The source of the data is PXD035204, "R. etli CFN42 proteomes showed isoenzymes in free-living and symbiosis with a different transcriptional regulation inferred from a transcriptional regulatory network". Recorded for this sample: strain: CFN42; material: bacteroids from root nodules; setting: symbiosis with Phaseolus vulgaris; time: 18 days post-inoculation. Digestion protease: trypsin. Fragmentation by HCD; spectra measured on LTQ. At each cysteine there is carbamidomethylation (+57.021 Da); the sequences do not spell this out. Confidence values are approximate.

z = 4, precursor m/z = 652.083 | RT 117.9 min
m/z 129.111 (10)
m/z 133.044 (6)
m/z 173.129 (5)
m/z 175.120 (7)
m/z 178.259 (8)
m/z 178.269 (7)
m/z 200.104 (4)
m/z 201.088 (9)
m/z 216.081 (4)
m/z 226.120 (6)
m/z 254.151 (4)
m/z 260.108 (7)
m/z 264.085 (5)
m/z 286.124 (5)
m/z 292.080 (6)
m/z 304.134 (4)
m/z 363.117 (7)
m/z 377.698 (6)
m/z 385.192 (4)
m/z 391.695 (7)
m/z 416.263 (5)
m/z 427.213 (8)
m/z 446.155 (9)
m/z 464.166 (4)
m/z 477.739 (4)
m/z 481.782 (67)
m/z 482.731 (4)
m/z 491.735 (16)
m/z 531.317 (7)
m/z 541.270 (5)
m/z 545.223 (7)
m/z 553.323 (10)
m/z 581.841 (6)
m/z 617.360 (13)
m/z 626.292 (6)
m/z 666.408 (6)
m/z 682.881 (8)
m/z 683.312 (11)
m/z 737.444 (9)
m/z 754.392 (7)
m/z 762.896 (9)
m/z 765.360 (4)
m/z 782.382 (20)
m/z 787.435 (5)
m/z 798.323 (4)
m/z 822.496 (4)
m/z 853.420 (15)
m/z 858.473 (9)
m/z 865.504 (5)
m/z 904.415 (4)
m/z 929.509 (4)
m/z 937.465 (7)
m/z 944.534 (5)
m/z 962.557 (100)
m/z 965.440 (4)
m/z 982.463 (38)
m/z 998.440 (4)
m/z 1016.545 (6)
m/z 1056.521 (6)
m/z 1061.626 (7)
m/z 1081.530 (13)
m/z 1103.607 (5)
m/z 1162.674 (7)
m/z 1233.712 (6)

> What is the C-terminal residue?
That is arginine (R).

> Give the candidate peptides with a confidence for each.
QREPDGVAEVCMATVPQALHAAVR
Confidence: 0.99
Competing matches: none found

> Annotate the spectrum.
133.044,immonium C(cam)
175.120,y1
200.104,int QA
201.088,int AE
226.120,int PQ
260.108,int VC
264.085,int CM-CO
286.124,int MAT-H2O
292.080,int CM
304.134,int MAT
363.117,int CMA
391.695,b7(2+)
416.263,y4
427.213,b8(2+)
464.166,int CMAT
481.782,y9(2+)
482.731,b9-H2O(2+)
491.735,b9(2+)
531.317,y10(2+)
541.270,b10(2+)
553.323,y5
581.841,y11(2+)
617.360,y12(2+)
626.292,b5
666.408,y6
682.881,y13(2+)
683.312,b6
737.444,y7
754.392,a7
762.896,y14(2+)
765.360,b7-NH3
782.382,b7
853.420,b8
865.504,y8
962.557,y9
965.440,b9-NH3
982.463,b9
1061.626,y10
1081.530,b10
1162.674,y11
1233.712,y12

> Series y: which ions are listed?
y1, y4, y5, y6, y7, y8, y9, y10, y11, y12, y13 and y14.

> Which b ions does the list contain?
b5, b6, b7, b8, b9 and b10.

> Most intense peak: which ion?
mz=962.557; ion=y9; description=the last 9 residues (PQALHAAVR), charge 1+

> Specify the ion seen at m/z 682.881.
The ion observed at m/z 682.881 is y13(2+). It represents the last 13 residues (MATVPQALHAAVR), charge 2+.